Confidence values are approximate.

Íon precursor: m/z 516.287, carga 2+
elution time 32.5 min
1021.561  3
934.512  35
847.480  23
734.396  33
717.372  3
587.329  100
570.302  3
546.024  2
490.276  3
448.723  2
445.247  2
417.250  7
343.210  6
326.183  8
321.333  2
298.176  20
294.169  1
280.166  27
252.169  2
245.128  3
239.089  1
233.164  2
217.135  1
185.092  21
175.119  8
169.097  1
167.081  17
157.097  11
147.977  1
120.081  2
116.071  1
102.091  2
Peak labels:
  175.119 y(1)
  343.210 y(3)
  490.276 y(4)
  587.329 y(5)
  294.169 y(5)²⁺
  734.396 y(6)
  847.480 y(7)
  934.512 y(8)
  185.092 b(2)
  298.176 b(3)
  445.247 b(4)
  326.183 y(3)-NH3
  570.302 y(5)-NH3
  717.372 y(6)-NH3
  167.081 b(2)-H2O
  280.166 b(3)-H2O
  157.097 a(2)
  417.250 a(4)
  169.097 int PA
  245.128 int FP
  120.081 imm F
Top candidate: PSLFPFPAR, probability 99%
Mods: none | Molecular formula: C51H74N12O11 | Monoisotopic mass: 1030.5600 Da | Bond coverage: 7 of 8 | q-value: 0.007 | Neutral mass: 1030.559 Da | Cleavage: one end was not made by the enzyme | Stretches of unproven order: P7-A8

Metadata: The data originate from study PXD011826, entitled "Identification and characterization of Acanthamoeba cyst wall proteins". The sample analysed here came from Acanthamoeba castellanii str. Neff. Experimental condition: strain: Neff; material: purified mature cyst walls. The digest was prepared with trypsin.